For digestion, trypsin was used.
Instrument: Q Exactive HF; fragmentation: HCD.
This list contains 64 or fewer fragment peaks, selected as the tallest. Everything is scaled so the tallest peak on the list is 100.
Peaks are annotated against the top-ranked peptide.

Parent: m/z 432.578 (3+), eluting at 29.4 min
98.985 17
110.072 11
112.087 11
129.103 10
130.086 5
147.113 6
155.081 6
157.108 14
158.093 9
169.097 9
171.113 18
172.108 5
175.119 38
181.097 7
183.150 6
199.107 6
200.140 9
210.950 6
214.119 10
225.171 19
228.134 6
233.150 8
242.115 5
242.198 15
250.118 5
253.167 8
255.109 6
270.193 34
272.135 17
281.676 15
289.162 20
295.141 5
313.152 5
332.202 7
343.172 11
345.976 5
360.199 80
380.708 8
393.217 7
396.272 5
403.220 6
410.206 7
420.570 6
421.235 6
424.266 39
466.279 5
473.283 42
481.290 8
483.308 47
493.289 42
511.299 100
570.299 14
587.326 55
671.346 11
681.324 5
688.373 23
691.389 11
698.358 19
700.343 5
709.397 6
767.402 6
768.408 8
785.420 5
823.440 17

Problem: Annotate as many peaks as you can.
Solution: immonium R-17 (112.087), internal PG (155.081), y1-18 (157.108), y1-17 (158.093), internal PT-28 (171.113), y1 (175.119), internal PT-18 (181.097), internal PT (199.107), internal NL-28 (200.140), internal NL (228.134), internal PGS (242.115), a2 (242.198), b2-17 (253.167), b2 (270.193), y2-17 (272.135), y2 (289.162), internal PTN-18 (295.141), internal PTN (313.152), y3-17 (343.172), y3 (360.199), y7^2 (393.217), a4 (396.272), b8-18^2 (403.220), b4 (424.266), y4 (473.283), b5-18 (493.289), b5 (511.299), y5-17 (570.299), y5 (587.326), y6-17 (671.346), y6 (688.373), b7-18 (691.389), b7 (709.397), y7 (785.420), b8 (823.440)

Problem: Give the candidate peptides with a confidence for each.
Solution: RIPGSPTNLANR (99%)

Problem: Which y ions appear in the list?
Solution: y1, y2, y3, y4, y5, y6 and y7.